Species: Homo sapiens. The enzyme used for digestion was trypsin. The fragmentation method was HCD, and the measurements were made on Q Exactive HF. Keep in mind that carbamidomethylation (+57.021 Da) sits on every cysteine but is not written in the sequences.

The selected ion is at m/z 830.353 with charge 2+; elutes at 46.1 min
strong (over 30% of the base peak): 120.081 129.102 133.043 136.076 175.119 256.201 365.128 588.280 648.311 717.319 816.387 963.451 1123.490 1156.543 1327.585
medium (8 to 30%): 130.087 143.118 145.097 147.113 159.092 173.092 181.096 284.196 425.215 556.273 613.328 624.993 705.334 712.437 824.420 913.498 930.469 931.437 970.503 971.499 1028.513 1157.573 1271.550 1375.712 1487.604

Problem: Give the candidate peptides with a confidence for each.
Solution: TACGFCFVEYYSR
ID confidence: secure, 99%

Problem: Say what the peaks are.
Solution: [(120.081, "immonium F"), (133.043, "immonium C(cam)"), (136.076, "immonium Y"), (145.097, "a2"), (173.092, "b2"), (175.119, "y1"), (365.128, "int. CGF"), (425.215, "y3"), (588.280, "y4"), (717.319, "y5"), (816.387, "y6"), (963.451, "y7"), (1123.490, "y8"), (1327.585, "y10"), (1487.604, "y11")]

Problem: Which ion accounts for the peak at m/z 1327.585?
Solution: The identity of the m/z 1327.585 peak is y10: the last 10 residues (GFCFVEYYSR), charge 1+.